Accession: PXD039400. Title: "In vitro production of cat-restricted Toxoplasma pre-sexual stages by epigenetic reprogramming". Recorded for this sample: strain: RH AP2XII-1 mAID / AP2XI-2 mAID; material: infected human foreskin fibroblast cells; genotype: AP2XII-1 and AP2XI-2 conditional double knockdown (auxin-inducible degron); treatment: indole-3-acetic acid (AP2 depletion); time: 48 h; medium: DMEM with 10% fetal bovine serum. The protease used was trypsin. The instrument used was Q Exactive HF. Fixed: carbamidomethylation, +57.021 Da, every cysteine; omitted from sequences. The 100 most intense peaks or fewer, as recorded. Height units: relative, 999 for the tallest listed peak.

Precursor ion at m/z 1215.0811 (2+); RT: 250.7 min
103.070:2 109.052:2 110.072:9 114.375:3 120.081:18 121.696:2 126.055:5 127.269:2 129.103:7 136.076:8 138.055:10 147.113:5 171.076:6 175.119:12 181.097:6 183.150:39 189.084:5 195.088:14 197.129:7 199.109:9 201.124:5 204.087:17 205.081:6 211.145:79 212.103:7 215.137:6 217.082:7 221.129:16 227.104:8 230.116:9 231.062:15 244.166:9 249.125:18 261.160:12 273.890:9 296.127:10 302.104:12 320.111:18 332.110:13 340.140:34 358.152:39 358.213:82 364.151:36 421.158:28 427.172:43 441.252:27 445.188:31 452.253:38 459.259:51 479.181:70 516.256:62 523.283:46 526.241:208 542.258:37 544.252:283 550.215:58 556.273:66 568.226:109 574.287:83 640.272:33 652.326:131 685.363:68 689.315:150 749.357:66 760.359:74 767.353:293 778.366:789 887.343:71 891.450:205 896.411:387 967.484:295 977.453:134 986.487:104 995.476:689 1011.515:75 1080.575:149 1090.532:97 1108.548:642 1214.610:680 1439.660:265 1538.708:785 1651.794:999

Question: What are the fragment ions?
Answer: 205.081 y2+; 320.111 y3+; 421.158 y4+; 568.226 y5+; 778.366 y7+; 891.450 y8+; 195.088 b2+; 358.152 b3+; 445.188 b4+; 544.252 b5+; 896.411 b9+; 995.476 b10+; 1439.660 b14+; 1538.708 b15+; 1651.794 b16+; 302.104 y3-H2O+; 550.215 y5-H2O+; 760.359 y7-H2O+; 340.140 b3-H2O+; 427.172 b4-H2O+; 526.241 b5-H2O+; 516.256 a5+; 183.150 int(LP-CO); 197.129 int(VP); 201.124 int(TV); 211.145 int(LP); 217.082 int(TD); 221.129 int(FT-CO); 231.062 int(DD); 249.125 int(FT); 261.160 int(LF); 332.110 int(TDD); 358.213 int(PLF); 364.151 int(FTD); 452.253 int(PPGTV); 459.259 int(PLFT); 479.181 int(FTDD); 574.287 int(PLFTD); 689.315 int(PLFTDD); 110.072 immonium H; 120.081 immonium F; 136.076 immonium Y

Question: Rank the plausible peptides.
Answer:
* HGYSVPPGTVAEDEVLPLFTDDA: almost certain, 99%

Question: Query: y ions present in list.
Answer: y2, y3, y4, y5, y7 and y8.